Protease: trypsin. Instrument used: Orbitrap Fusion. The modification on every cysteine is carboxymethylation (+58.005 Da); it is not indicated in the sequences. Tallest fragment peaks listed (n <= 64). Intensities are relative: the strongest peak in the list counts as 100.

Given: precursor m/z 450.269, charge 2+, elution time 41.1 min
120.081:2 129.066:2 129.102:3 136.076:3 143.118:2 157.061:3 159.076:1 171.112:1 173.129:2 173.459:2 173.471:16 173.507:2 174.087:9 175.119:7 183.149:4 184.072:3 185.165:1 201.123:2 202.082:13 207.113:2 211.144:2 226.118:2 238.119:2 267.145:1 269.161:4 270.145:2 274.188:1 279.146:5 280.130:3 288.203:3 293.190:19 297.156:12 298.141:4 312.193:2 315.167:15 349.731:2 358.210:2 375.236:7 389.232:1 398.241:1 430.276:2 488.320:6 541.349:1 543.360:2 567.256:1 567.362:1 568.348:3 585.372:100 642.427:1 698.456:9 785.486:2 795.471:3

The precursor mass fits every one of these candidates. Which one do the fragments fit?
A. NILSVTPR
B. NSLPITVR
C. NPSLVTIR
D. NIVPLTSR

B
How many b and y ions match? 2 for A, 11 for B, 4 for C and 2 for D.

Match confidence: 0.99
Peaks accounted for:
* 585.37 = y5
* 293.19 = y5++
* 315.17 = b3
* 202.08 = b2
* 297.16 = b3-H2O
* 174.09 = a2
* 698.46 = y6
* 175.12 = y1
* 375.24 = y3
* 488.32 = y4
* 298.14 = b3-NH3
* 183.15 = LP-CO internal
* 184.07 = b2-H2O
* 568.35 = y5-NH3
* 785.49 = y7
* 173.13 = SL-CO internal
* 358.21 = y3-NH3
* 312.19 = PIT internal
* 201.12 = SL internal
* 211.14 = LP internal
* 349.73 = y6++
* 567.36 = y5-H2O
* 274.19 = y2